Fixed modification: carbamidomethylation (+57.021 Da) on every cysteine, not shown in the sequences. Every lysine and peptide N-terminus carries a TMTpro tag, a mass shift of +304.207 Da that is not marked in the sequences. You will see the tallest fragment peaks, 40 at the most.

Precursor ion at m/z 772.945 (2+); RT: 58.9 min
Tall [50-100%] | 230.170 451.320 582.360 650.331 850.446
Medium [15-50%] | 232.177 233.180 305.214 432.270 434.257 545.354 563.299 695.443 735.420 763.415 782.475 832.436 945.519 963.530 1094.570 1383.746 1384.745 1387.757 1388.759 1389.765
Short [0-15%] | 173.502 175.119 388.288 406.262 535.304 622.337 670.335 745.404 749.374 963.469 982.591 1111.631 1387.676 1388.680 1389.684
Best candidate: EESISLMK - secure
Modified residues: only the fixed ones | Elemental formula: C55[13C]14H119N11[15N]4O21S | Monoisotopic mass: 1543.8777 Da | Intensity explained: 64% | Bond coverage: 7 of 7 | Precursor neutral mass: 1543.875 Da | Order not fixed by the main ion series: none
Assignments: whole tag (305.214); a1 (406.262); b1 (434.257); y1 (451.320); a2 (535.304); b2 (563.299); y2 (582.360); a3 (622.337); b3 (650.331); y3 (695.443); a4 (735.420); b4-H2O (745.404); b4 (763.415); y4 (782.475); b5-H2O (832.436); b5 (850.446); b6-H2O (945.519); b6 (963.530); y6 (982.591); b7 (1094.570); y7 (1111.631)

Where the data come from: Derived from Rattus norvegicus. Experimental condition: material: whole brain. The proteins had been digested by trypsin. Precursors were fragmented using HCD; instrument: Orbitrap Fusion.